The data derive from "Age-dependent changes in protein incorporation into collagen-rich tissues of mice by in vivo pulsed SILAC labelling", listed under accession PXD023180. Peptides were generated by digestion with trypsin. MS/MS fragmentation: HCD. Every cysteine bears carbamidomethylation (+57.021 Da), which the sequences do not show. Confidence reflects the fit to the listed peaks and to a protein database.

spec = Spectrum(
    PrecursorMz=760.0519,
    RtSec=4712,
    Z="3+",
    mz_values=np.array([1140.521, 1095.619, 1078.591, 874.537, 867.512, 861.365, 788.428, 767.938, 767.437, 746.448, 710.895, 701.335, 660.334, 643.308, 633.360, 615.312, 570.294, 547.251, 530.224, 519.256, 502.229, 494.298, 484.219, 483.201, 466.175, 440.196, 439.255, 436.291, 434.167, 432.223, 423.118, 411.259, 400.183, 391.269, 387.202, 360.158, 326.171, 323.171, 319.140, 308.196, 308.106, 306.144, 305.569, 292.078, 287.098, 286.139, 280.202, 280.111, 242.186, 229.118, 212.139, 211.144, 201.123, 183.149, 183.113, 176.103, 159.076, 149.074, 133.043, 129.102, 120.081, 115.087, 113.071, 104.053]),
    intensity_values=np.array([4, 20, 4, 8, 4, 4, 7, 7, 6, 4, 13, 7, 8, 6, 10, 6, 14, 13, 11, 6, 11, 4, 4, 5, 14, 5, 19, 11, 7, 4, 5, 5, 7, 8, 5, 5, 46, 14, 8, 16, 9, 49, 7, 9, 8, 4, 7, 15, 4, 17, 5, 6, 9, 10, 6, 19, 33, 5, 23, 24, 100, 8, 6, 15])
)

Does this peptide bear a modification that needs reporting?
Yes, namely citrullination on R19.

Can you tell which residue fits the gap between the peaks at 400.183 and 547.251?
With a residue mass of 147.068, phenylalanine (F) matches the gap of 147.068.

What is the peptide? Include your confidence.
LDGNFLKPPIPLDLMMCFR(+0.98)
Confidence: very likely

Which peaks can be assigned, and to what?
imm M at 104.053 | imm F at 120.081 | imm C(cam) at 133.043 | y1-NH3 at 159.076 | y1 at 176.103 | internal-PI-CO at 183.149 | a2 at 201.123 | internal-PI at 211.144 | b2 at 229.118 | internal-LK at 242.186 | internal-CF-CO at 280.111 | b3 at 286.139 | internal-DGN at 287.098 | internal-MC at 292.078 | y2-NH3 at 306.144 | internal-CF at 308.106 | internal-PPI at 308.196 | internal-GNF at 319.140 | y2 at 323.171 | internal-PLD at 326.171 | internal-DLM at 360.158 | b4 at 400.183 | internal-MMC at 423.118 | internal-GNFL at 432.223 | internal-DGNF at 434.167 | internal-LKPP at 436.291 | internal-IPLD at 439.255 | y3-NH3 at 466.175 | y3 at 483.201 | a5 at 519.256 | b5-NH3 at 530.224 | b5 at 547.251 | internal-PLDLM at 570.294 | internal-PPIPLD at 633.360 | b6-NH3 at 643.308 | b6 at 660.334 | internal-PLDLMM at 701.335 | b13^2+ at 710.895 | b14^2+ at 767.437 | b14^2+ iso1 at 767.938 | b7 at 788.428 | b10-NH3 at 1078.591 | b10 at 1095.619

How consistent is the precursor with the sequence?
-0.9 ppm, based on a calculated m/z of 760.0526.